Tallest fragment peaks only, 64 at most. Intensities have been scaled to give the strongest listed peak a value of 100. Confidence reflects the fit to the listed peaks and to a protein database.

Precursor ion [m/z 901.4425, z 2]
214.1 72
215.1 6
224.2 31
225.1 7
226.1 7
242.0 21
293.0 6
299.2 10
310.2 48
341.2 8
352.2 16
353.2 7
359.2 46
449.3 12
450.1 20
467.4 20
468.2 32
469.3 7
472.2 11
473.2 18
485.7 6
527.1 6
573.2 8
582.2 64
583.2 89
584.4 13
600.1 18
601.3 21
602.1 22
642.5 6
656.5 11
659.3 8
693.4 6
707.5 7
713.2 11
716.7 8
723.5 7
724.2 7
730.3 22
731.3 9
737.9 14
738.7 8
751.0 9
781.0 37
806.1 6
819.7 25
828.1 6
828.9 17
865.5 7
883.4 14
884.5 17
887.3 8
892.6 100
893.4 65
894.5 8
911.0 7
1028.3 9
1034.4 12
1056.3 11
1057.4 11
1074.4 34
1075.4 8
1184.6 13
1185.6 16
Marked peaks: 310.2 y2, 473.2 y3, 602.1 y4, 887.3 y6, 1034.4 y7, 659.3 y10^2+, 716.7 y11^2+, 781.0 y12^2+, 242.0 b2, 600.1 b5, 293.0 y2-17, 713.2 y5-18, 1184.6 y9-18, 224.2 b2-18, 352.2 b3-18, 467.4 b4-18, 468.2 b4-17, 582.2 b5-18, 583.2 b5-17, 214.1 a2, 892.6 parent-18^2+, 469.3 b4-17 iso1, 584.4 b5-17 iso1
Suggested sequence: QIKDDPAFREEYYK
Reliability: confident, 99%
Chemical formula: C82H120N20O26
Calculated mass: 1800.8683 Da
Protein match: Tryptophan synthase beta chain (trpB, P07600)
Residues: 36-49
Taxon: Bacillus subtilis
Measured neutral mass: 1800.870 Da

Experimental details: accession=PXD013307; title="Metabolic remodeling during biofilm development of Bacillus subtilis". Organism(s): Bacillus subtilis subsp. subtilis NCIB 3610 = ATCC 6051 = DSM 10. The sample: strain: NCIB 3610; material: pellicle biofilm cells; time: 32 h. Digest: trypsin. Ion dissociation was performed by HCD. Fragments were measured at unit resolution, so match them within 0.5 m/z.